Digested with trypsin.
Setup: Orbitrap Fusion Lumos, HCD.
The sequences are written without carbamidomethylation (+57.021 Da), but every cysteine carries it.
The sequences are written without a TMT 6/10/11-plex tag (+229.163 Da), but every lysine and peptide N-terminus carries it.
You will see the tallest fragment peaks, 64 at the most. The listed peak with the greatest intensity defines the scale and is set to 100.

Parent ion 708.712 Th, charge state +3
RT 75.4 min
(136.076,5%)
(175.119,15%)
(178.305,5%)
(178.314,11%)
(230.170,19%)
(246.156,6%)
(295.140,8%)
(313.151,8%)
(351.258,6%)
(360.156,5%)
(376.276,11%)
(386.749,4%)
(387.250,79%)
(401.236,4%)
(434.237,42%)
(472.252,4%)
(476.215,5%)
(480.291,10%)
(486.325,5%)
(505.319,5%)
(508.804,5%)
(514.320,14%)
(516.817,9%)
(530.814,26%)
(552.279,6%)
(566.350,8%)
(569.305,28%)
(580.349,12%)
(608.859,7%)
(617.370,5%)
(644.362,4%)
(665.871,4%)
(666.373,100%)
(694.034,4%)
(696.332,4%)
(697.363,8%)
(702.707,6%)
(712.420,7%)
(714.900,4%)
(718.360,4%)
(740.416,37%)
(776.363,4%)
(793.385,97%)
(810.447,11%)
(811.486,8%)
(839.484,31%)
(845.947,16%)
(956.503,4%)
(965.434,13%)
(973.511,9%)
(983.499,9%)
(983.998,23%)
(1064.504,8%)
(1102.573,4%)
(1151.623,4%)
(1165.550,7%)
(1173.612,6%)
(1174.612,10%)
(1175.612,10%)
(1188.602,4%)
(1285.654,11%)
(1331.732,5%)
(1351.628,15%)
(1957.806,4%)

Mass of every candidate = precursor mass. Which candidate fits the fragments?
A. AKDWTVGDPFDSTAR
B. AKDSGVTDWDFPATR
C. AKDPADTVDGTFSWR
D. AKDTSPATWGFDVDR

The answer is A, AKDWTVGDPFDSTAR. The counts of b and y ions that match are 18 for A, 4 for B, 4 for C and 3 for D.

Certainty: almost certain, 99%
Interpreted peaks: b8^2 at 666.373; y7 at 793.385; b3^2 at 387.250; y4 at 434.237; b5^2 at 530.814; cleaved tag at 230.170; b11^2 at 845.947; y12 at 1351.628; y1 at 175.119; y9 at 965.434; b6^2 at 580.349; b4^2 at 480.291; y10 at 1064.504; b7^2 at 608.859; y11 at 1165.550; y2 at 246.156; precursor-H2O^3 at 702.707; b8 at 1331.732; DPF internal at 360.156; y7-NH3 at 776.363; b9^2 at 714.900; y6 at 696.332